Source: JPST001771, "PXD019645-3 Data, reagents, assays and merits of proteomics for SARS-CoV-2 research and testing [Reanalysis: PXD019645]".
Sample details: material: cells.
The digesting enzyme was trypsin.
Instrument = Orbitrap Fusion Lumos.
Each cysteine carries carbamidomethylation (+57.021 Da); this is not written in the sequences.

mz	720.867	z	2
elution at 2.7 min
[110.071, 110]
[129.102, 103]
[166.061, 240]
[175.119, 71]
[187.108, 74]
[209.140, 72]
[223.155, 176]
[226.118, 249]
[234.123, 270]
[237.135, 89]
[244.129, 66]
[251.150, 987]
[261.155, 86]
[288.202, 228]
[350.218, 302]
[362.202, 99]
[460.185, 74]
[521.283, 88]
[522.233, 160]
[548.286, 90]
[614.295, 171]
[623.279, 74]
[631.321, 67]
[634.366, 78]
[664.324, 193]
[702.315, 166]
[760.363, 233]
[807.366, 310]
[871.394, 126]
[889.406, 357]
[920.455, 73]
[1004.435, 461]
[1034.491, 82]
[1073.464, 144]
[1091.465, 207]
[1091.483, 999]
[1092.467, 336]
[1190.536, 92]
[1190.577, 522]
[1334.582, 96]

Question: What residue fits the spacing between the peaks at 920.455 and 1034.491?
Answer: A difference of 114.036 is observed; it matches asparagine (N), residue mass 114.043.

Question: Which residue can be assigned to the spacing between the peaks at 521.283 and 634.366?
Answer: Gap 113.083: leucine or isoleucine (L/I), residue mass 113.084.

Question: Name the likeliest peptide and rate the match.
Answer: LHVGNISPTCTNK
Conf.: high, 99%

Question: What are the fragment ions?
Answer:
H immonium 110.07
y1-H2O 129.10
int. HV-CO 209.14
a2 223.16
int. HV 237.14
y2-NH3 244.13
b2 251.15
y2 261.16
b3 350.22
y3 362.20
int. PTCT 460.19
b5 521.28
y4 522.23
y5 623.28
b6 634.37
y12(2+) 664.32
y7 807.37
y8 920.46
y9 1034.49
y11 1190.58

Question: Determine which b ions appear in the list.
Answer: b2, b3, b5 and b6.

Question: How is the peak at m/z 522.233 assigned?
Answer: The ion at m/z 522.233 is y4, corresponding to the last 4 residues (CTNK), charge 1+.